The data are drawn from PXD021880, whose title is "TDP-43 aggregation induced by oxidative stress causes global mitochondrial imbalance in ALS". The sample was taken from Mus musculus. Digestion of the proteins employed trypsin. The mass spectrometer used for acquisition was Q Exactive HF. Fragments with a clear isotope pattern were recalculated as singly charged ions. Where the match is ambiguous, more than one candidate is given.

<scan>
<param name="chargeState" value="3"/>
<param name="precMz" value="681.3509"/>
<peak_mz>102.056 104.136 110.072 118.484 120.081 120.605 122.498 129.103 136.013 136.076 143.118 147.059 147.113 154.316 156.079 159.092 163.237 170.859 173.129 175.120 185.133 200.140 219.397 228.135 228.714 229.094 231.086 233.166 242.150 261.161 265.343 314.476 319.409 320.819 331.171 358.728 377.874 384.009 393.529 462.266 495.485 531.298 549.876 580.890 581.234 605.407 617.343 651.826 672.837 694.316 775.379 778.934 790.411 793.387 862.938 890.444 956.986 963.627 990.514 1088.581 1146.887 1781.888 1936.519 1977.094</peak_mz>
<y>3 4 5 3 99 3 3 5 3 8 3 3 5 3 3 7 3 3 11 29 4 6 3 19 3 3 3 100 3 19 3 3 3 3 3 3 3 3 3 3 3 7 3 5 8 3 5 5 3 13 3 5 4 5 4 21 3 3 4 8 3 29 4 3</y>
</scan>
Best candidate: FLGPSDSHIVVASNSPC[Propionamide]LK - weak, 40%
Precursor neutral mass: 2041.031 Da
Fragment annotation: y1 147.113, y4 531.298, y8 890.444, y10 1088.581, y16++ 862.938, y17 1781.888, b2 261.161, y1-H2O 129.103, a2 233.166, imm(H) 110.072, imm(F) 120.081